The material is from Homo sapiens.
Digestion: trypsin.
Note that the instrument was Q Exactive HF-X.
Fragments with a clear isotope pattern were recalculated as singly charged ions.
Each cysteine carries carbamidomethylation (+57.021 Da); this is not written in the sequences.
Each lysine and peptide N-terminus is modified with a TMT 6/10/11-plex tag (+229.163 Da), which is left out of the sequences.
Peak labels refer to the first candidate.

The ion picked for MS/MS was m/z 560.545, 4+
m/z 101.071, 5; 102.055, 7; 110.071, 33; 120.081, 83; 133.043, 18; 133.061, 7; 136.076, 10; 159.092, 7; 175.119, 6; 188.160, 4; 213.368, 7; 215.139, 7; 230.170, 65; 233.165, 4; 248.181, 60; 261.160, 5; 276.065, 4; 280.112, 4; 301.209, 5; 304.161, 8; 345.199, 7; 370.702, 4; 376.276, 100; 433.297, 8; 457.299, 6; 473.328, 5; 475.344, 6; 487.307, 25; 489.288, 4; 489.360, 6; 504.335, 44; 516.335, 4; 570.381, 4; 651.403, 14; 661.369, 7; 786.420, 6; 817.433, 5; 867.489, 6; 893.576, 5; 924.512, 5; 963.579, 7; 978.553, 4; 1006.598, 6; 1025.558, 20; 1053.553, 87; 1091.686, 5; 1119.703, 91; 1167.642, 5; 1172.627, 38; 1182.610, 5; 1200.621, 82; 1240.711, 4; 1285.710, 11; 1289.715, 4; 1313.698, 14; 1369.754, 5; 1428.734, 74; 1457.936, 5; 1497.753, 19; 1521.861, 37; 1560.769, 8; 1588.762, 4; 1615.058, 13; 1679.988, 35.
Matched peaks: 376.276 y(1)+ +K, 504.335 y(2)+ +Q, 301.209 b(1)+ +A, 867.489 b(6)+, 924.512 b(7)+ +G, 1053.553 b(8)+ +E, 1200.621 b(9)+ +F, 1313.698 b(10)+ +I, 1428.734 b(11)+ +D, 1588.762 b(12)+ +C, 487.307 y(2)-NH3+, 1182.610 b(9)-H2O+, 1025.558 a(8)+, 1172.627 a(9)+, 1285.710 a(10)+, 1560.769 a(12)+, 233.165 FI-CO internal, 261.160 FI internal, 276.065 DC internal, 101.071 imm(Q), 102.055 imm(E), 120.081 imm(F), 133.043 imm(C(cam)), 230.170 tag ion
Leading candidate: ARPPSEGEFIDCFQK
Probability: 0.99
Modifications: only the fixed ones; Intensity explained: 60%; Bond coverage: 10 of 14; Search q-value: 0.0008; Protein: Epidermal growth factor receptor kinase substrate 8-like protein 2 (EPS8L2, Q9H6S3); Protein positions: 306-320; Species: Homo sapiens; Precursor neutral mass: 2238.151 Da